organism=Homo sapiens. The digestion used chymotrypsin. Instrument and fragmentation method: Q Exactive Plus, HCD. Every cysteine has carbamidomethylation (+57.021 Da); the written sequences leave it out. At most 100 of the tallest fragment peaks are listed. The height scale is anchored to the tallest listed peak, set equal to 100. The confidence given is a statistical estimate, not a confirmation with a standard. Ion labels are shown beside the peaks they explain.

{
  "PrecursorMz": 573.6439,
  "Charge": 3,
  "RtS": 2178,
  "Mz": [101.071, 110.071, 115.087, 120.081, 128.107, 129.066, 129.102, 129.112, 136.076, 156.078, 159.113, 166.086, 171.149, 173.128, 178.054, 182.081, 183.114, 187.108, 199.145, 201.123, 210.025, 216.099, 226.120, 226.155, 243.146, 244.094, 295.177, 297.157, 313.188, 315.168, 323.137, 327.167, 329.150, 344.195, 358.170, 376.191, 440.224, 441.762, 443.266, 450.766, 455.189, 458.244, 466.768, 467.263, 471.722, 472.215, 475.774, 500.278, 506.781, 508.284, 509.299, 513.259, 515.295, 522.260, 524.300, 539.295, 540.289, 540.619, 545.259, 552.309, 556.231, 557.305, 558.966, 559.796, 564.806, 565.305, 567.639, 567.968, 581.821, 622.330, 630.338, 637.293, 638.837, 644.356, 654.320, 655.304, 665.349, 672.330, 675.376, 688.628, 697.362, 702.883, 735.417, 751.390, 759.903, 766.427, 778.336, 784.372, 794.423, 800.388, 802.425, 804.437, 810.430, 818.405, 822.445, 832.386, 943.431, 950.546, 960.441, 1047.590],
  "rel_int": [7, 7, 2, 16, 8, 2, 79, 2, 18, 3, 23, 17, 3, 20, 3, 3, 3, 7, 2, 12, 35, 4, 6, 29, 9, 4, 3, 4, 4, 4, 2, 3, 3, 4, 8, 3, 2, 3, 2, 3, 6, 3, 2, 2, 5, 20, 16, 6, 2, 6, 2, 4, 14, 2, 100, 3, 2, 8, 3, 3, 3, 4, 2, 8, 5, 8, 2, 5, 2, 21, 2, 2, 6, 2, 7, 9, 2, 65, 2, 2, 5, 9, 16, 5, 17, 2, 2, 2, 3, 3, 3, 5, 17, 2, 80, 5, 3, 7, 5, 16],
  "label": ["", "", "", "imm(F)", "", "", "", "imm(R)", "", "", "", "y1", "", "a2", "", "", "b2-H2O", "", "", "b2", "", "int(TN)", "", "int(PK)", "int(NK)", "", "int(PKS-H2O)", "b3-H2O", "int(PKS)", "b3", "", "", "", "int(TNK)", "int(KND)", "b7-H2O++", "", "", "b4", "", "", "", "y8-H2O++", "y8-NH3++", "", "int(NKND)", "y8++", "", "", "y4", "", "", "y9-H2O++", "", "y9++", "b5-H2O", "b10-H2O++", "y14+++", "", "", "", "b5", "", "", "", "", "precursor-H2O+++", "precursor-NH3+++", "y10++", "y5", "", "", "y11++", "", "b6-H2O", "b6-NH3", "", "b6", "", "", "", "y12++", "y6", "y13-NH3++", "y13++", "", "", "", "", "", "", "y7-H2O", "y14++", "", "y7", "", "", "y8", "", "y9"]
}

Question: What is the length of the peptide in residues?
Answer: 15 amino acid residues.

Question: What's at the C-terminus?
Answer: F, that is, phenylalanine.

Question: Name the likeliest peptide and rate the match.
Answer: {"VTNKNDPKSINSRVF": "confident"}